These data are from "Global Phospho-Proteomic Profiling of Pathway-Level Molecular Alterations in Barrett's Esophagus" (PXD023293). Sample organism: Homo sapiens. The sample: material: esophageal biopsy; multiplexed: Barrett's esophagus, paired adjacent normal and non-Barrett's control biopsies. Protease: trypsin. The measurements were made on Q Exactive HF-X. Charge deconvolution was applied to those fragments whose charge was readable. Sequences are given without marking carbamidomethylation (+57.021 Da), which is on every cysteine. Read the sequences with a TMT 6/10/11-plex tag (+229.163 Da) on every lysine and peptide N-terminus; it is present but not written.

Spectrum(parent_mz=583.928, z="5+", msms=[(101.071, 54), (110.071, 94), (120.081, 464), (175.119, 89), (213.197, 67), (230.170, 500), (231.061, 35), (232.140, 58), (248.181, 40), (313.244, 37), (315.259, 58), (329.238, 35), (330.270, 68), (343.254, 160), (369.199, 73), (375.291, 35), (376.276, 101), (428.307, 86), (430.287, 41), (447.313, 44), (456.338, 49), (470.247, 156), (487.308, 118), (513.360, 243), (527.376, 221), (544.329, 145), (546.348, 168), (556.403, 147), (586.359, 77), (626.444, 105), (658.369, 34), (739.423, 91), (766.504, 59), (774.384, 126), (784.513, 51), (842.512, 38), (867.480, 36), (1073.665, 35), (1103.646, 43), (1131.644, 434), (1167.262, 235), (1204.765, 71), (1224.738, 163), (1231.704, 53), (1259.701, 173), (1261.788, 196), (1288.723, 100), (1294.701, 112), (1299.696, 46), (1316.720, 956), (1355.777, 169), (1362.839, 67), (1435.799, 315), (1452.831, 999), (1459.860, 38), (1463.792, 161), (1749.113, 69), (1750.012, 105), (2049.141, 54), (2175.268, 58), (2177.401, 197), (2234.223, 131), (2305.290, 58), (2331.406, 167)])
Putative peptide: ISGGN[Deamidated]DKQGFPMKQGVLTHGR
Estimated probability: 0.75
Fragment assignments:
101.071 imm. Q
110.071 imm. H
120.081 imm. F
175.119 y1
230.170 tag ion
231.061 internal-N[Deamidated]D
232.140 y2
315.259 a1
343.254 b1
369.199 y3
430.287 b2
470.247 y4
487.308 b3
544.329 b4
586.359 internal-PMK
658.369 internal-DKQG
739.423 y7
774.384 b6
867.480 y8
1103.646 a7
1131.644 b7
1224.738 y9
1231.704 a8
1259.701 b8
1288.723 a9
1299.696 b9-NH3
1316.720 b9
1355.777 y10
1435.799 y11-NH3
1452.831 y11
1463.792 b10
2049.141 b13
2234.223 b15